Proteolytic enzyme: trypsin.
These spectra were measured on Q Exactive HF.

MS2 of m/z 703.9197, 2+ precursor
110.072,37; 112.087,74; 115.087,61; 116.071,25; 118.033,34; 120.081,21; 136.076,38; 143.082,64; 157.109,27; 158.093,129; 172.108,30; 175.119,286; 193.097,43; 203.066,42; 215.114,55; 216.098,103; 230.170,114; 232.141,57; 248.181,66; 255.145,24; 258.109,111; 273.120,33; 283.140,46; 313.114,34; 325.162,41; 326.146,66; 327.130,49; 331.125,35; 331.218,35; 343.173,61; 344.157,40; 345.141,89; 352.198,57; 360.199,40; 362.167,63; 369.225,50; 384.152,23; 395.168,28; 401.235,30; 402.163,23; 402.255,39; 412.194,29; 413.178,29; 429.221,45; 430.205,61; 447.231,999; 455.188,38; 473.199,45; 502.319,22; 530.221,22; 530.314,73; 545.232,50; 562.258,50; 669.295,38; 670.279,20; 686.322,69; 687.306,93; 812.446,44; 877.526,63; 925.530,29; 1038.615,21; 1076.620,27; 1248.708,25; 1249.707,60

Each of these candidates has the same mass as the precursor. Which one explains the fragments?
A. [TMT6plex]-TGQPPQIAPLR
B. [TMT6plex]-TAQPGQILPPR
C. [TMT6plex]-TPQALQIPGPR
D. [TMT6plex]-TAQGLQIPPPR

It's B: [TMT6plex]-TAQPGQILPPR. The matched b and y ions number 3 for A, 10 for B, 3 for C and 8 for D.

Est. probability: 0.99
Ion assignments: y1 = 175.119 | y1-NH3 = 158.093 | whole tag = 230.170 | immonium R-NH3 = 112.087 | b3 = 530.314 | y8 = 877.526 | y3-NH3 = 352.198 | y3 = 369.225 | QPG internal = 283.140 | b6 = 812.446 | b2 = 402.255 | b1 = 331.218 | b7 = 925.530 | y1-H2O = 157.109 | y10 = 1076.620 | y2-NH3 = 255.145 | a3 = 502.319 | b8 = 1038.615